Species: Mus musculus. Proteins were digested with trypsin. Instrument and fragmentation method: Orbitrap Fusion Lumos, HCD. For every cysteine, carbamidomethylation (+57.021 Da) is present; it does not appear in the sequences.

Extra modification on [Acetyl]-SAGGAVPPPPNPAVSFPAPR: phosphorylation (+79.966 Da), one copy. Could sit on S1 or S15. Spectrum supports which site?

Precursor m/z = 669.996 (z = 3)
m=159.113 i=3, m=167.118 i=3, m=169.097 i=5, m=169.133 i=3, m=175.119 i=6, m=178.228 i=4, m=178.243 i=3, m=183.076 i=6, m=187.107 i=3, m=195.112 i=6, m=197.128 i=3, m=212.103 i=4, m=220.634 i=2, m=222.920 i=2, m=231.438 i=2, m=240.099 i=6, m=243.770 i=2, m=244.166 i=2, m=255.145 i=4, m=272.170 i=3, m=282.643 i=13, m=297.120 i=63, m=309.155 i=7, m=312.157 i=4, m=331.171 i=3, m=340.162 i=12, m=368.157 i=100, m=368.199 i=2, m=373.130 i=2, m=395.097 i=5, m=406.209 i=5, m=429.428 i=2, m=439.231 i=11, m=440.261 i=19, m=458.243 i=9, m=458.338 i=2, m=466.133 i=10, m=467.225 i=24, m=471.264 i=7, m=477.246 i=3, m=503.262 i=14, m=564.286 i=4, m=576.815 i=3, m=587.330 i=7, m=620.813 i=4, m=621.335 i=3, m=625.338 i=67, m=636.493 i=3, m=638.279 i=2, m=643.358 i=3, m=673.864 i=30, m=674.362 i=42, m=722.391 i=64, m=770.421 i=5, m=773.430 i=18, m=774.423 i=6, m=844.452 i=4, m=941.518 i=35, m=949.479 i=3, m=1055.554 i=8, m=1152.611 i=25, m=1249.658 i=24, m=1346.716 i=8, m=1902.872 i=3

Supporting ion data: y12^2 at 625.338, y6 at 674.362 and y14^2 at 722.391. Fit: S1, not S15. Modification site S1, peptide [Acetyl]-S[Phospho]AGGAVPPPPNPAVSFPAPR.

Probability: 99%
Marked peaks:
ion	m/z
b5-98	368.157
y12^2	625.338
y14^2	722.391
b4-98	297.120
y6	674.362
y9	941.518
y13^2	673.864
y11	1152.611
y12	1249.658
b6-98	467.225
y4	440.261
y7	773.430
internal PPPPN	503.262
b5	466.133
y13	1346.716
y10	1055.554
internal PPN	309.155
y9^2	471.264
y5	587.330
b2-98	183.076
y1	175.119
b3-98	240.099
internal PP	195.112
internal PA	169.097
b4	395.097
internal PPPN	406.209
internal PN	212.103
y2-17	255.145
internal PP-28	167.118
internal VS	187.107
y11^2	576.815
internal VP	197.128
y2	272.170
internal VP-28	169.133
internal VS-28	159.113
internal PPNPA	477.246
y4^2	220.634